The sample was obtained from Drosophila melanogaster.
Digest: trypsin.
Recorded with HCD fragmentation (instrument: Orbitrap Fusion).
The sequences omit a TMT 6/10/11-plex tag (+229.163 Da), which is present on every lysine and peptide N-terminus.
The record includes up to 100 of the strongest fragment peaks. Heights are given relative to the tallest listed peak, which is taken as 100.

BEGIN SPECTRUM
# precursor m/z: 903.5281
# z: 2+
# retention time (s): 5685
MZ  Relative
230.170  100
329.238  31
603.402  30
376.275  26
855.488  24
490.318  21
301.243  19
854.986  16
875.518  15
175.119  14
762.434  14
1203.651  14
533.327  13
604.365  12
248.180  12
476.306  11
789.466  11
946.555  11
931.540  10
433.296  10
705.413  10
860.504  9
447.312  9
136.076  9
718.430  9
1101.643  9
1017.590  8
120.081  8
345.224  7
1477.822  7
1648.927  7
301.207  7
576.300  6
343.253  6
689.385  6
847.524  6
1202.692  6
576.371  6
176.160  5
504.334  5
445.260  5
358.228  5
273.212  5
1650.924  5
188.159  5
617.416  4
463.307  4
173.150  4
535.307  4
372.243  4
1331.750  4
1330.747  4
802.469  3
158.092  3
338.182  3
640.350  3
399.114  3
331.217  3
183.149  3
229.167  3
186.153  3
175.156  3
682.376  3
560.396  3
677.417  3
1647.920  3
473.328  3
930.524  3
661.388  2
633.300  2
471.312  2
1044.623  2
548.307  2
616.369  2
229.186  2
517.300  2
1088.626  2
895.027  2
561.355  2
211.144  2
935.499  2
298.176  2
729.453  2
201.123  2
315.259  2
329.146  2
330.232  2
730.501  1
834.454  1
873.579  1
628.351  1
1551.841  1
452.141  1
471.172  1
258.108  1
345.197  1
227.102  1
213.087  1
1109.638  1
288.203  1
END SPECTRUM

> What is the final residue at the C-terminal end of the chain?
It is lysine (K).

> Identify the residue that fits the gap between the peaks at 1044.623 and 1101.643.
The gap comes to 57.020. The residue that fits is glycine (G), residue mass 57.021.

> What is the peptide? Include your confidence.
1. VFGATGLAAADIGGK (near certain)

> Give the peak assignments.
  120.081 imm(F)
  230.170 tag ion
  258.108 int AAD
  301.243 a1
  329.146 int AAAD
  329.238 b1
  376.275 y1
  433.296 y2
  476.306 b2
  490.318 y3
  533.327 b3
  576.371 a4
  603.402 y4
  604.365 b4
  677.417 a5
  705.413 b5
  718.430 y5
  762.434 b6
  789.466 y6
  847.524 a7
  860.504 y7
  875.518 b7
  931.540 y8
  946.555 b8
  1017.590 b9
  1044.623 y9
  1088.626 b10
  1101.643 y10
  1202.692 y11
  1203.651 b11
  1330.747 y13
  1331.750 y13 isotope
  1477.822 y14

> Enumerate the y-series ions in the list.
y1, y2, y3, y4, y5, y6, y7, y8, y9, y10, y11, y13 and y14.